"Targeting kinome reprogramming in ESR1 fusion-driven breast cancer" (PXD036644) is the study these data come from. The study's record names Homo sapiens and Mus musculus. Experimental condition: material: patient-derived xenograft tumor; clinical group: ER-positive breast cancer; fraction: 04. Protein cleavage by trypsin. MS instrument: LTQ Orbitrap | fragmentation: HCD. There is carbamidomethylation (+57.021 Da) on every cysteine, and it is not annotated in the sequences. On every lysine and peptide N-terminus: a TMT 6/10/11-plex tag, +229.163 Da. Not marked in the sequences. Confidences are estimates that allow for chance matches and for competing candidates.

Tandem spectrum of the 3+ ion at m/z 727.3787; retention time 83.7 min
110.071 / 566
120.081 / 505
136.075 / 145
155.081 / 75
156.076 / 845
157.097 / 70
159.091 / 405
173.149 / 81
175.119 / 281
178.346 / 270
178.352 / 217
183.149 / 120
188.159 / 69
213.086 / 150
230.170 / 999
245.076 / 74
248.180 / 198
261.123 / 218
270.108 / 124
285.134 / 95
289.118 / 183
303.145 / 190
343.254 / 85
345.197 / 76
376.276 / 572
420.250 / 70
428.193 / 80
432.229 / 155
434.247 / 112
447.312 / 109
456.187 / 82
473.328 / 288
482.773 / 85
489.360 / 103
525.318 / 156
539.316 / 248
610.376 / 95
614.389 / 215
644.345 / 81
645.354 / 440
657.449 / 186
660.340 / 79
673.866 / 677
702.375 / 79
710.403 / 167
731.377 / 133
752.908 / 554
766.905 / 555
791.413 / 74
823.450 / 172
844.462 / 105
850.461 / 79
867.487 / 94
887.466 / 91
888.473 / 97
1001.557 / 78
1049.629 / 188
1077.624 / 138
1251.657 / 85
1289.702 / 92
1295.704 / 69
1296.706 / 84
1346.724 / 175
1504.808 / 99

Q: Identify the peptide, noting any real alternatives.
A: {"GRPPTEPLPDGWIMTFH": "99%"}

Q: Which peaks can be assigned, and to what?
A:
ion	m/z
intact tag	230.170
y1	156.076
b11++	673.866
imm. H	110.071
b12++	766.905
imm. F	120.081
b10++	645.354
imm. W	159.091
b8++	539.316
y2	303.145
a8	1049.629
b11	1346.724
b13++	823.450
internal-PD	213.086
b8	1077.624
internal-PDG	270.108
b6++	434.247
y2-H2O	285.134
b6	867.487
b10	1289.702
b7++	482.773
internal-PDGW	456.187
b6-NH3	850.461

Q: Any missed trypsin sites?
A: No missed cleavages.